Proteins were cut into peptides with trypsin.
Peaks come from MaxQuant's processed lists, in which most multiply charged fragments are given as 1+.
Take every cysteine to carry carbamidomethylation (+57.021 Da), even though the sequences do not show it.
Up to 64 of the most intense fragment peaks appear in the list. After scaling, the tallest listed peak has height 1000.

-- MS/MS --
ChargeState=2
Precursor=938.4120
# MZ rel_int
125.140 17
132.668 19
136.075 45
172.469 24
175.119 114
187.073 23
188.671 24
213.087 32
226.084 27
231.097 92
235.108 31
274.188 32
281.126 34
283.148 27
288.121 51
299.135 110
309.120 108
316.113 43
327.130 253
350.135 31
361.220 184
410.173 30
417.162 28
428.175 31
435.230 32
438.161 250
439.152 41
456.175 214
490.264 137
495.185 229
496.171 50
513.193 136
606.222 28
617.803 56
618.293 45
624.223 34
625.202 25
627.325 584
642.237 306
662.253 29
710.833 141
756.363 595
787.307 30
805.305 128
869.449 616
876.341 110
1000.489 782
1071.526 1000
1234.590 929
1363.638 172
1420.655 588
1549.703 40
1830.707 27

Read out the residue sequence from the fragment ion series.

The precursor, m/z 938.4120 with charge state 2+, has neutral mass 1874.809 Da.

Series: y; read from: C-terminus; start: water plus a proton (19.018):
y1 175.119: +156.101 = R
y2 274.188: +99.069 = V
y3 361.220: +87.032 = S
y4 490.264: +129.044 = E
y5 627.325: +137.061 = H
y6 756.363: +129.038 = E
y7 869.449: +113.086 = L/I
y8 1000.489: +131.040 = M
y9 1071.526: +71.037 = A
y10 1234.590: +163.064 = Y
y11 1363.638: +129.048 = E
y12 1420.655: +57.017 = G
y13 1549.703: +129.048 = E
Step from the last y ion to MH+: 326.11 = a mass that would fit Y + Y

b ladder (N-terminus first), start = proton (1.007):
b(n) 226.084: +225.077 = an unassigned stretch
b(n) 327.130: +101.046 = T
b(n) 456.175: +129.045 = E
b(n) 513.193: +57.018 = G
b(n) 642.237: +129.044 = E
b(n) 805.305: +163.068 = Y
b(n) 876.341: +71.036 = A

Reading, N- to C-terminus: {225.077}TEGEYAMLEHESVR (unresolved stretches are given as masses). L = Leu or Ile.

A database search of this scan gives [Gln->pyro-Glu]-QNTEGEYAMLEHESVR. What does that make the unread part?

[Gln->pyro-Glu]-QN accounts for the 225.077 gap (calc. 225.075).
Calculated mass 1874.810 Da; observed 1874.809 Da.

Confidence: 0.99
Ion assignments:
136.075,Y immonium
175.119,y1
187.073,internal-EG
213.087,internal-TE-18
226.084,b2
231.097,internal-TE
235.108,internal-YA
274.188,y2
288.121,internal-TEG
299.135,a3
309.120,b3-18
316.113,internal-EGE
327.130,b3
350.135,internal-GEY
361.220,y3
417.162,internal-TEGE
428.175,a4
438.161,b4-18
439.152,b4-17
456.175,b4
490.264,y4
495.185,b5-18
496.171,b5-17
513.193,b5
617.803,y10(2+)
624.223,b6-18
627.325,y5
642.237,b6
710.833,y12(2+)
756.363,y6
805.305,b7
869.449,y7
876.341,b8
1000.489,y8
1071.526,y9
1234.590,y10
1363.638,y11
1420.655,y12
1549.703,y13